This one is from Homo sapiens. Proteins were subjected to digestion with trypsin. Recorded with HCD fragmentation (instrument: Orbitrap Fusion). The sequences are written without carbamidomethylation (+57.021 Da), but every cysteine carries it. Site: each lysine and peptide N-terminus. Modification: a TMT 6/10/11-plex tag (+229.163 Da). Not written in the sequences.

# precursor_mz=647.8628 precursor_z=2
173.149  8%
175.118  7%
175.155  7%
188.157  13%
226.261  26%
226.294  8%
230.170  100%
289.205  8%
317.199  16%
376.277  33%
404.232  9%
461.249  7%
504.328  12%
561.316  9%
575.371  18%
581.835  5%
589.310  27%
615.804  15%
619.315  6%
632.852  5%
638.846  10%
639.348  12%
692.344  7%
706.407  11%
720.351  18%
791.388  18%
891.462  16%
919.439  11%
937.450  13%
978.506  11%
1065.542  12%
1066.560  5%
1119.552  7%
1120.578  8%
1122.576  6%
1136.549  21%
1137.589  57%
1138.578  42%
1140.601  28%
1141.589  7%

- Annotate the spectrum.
    376.277 y1 +K
  504.328 y2 +Q
  575.371 y3 +A
  706.407 y4 +M
  978.506 y7 +SGQ
  317.199 b1 +S
  404.232 b2 +S
  461.249 b3 +G
  589.310 b4 +Q
  720.351 b5 +M
  791.388 b6 +A
  919.439 b7 +Q
  289.205 a1
  561.316 a4
  638.846 prec-H2O++
  639.348 prec-NH3++
  230.170 tag ion

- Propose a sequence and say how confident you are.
  SSGQMAQK
P(correct): 99%

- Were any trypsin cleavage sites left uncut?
  The peptide contains none.

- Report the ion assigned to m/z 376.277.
  Assignment for m/z 376.277: y1, i.e. the last residue (K), charge 1+.